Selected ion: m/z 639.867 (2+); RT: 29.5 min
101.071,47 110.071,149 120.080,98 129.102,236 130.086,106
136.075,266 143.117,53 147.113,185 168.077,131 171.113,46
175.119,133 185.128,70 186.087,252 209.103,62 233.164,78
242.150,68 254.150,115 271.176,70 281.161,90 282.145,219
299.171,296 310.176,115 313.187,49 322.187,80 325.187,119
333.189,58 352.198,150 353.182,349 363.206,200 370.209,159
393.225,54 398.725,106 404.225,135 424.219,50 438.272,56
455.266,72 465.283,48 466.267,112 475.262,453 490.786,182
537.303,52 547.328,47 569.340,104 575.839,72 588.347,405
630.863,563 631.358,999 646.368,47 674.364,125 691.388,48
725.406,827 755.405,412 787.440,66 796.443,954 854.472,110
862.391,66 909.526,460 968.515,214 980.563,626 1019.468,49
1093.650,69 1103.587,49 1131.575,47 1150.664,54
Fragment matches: y1 = 175.12 | y3 = 333.19 | y4 = 404.23 | y5 = 475.26 | y6 = 588.35 | y7 = 725.41 | y7^2 = 363.21 | y8 = 796.44 | y8^2 = 398.73 | y9 = 909.53 | y9^2 = 455.27 | y10 = 980.56 | y10^2 = 490.79 | y11 = 1093.65 | y11^2 = 547.33 | y12 = 1150.66 | y12^2 = 575.84 | b2 = 186.09 | b3 = 299.17 | b4 = 370.21 | b7 = 691.39 | b2-H2O = 168.08 | b3-H2O = 281.16 | b3-NH3 = 282.15 | b4-H2O = 352.20 | b4-NH3 = 353.18 | b5-H2O = 465.28 | b5-NH3 = 466.27 | b6-NH3 = 537.30 | b7-NH3 = 674.36 | b8-NH3 = 787.44 | a1 = 101.07 | a3 = 271.18 | precursor-H2O^2 = 630.86 | precursor-NH3^2 = 631.36 | internal GI-CO = 143.12 | internal GI = 171.11 | internal IA = 185.13 | internal AH = 209.10 | internal GIA = 242.15 | internal IAAG = 313.19 | internal LAH = 322.19 | internal ALAH = 393.23 | H immonium = 110.07
Potential peptides:
1. QGIALAHIAAGTR	confident, 99%
Monoisotopic mass: 1277.7204 Da
Cleavages seen: 11 of 12
Order not fixed by the main ion series: G11-T12
Probable second peptide in the scan: RALLDADVNYK, charge 2, m/z 639.34; its peaks: y1 = 147.11 | y2 = 310.18 | y3 = 424.22 | b5 = 569.34 | b7 = 755.41 | b8 = 854.47 | b9 = 968.52 | b10 = 1131.58

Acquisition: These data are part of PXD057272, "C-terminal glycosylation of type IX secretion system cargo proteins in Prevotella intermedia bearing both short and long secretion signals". The origin of the sample is Prevotella intermedia ATCC 25611 = DSM 20706. Recorded for this sample: strain: ATCC 25611; medium: brain-heart infusion and tryptic soy broth with hemin, vitamin K and cysteine; time: 24 h growth. Proteins were digested with trypsin. Instrument: Orbitrap Fusion Lumos.